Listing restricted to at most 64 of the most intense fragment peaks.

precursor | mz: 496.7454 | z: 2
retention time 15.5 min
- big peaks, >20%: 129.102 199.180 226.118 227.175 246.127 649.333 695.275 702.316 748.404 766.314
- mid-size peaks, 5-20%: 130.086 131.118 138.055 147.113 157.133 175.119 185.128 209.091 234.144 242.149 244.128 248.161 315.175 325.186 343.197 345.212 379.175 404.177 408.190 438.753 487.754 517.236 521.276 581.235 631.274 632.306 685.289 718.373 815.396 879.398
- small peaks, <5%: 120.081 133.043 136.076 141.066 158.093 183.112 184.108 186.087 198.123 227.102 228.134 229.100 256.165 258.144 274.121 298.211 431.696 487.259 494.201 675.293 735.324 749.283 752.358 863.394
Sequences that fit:
1) ILANSDGM[+15.9949]R	99%
Mods: oxidation on M8
Formula: C39H69N13O15S
Monoisotopic mass: 991.4757 Da
Precursor mass error: +0.6 ppm
Intensity explained: 49%
Bonds covered: 7 of 8
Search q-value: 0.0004
From protein: CTLH domain-containing protein (AXG93_392s1340, A0A176WRY7)
Order not fixed by the main ion series: G7-M8
Annotated peaks: y(1)-17 158.09, y(1) 175.12, a(2) 199.18, b(2) 227.18, b(3) 298.21, y(3)-64 315.18, y(3) 379.18, y(4) 494.20, y(5)-64 517.24, y(5) 581.24, y(6)-64 631.27, y(6) 695.28, y(7)-64 702.32, y(7)-17 749.28, y(7) 766.31, y(8)-64 815.40, y(8) 879.40

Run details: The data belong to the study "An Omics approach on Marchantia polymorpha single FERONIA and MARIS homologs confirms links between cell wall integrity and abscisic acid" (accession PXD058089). Taxonomy: Marchantia polymorpha. The sample: run type: fraction series; material: thallus with rhizoids; pooled conditions: Tak-1, Tak-2, Mpfer-1, Mpmri-1; extract: strong cation exchange fractionation; fraction: SCX fraction 5. The protein sample was treated with trypsin for digestion. Instrument: Q Exactive Plus; fragmentation: HCD.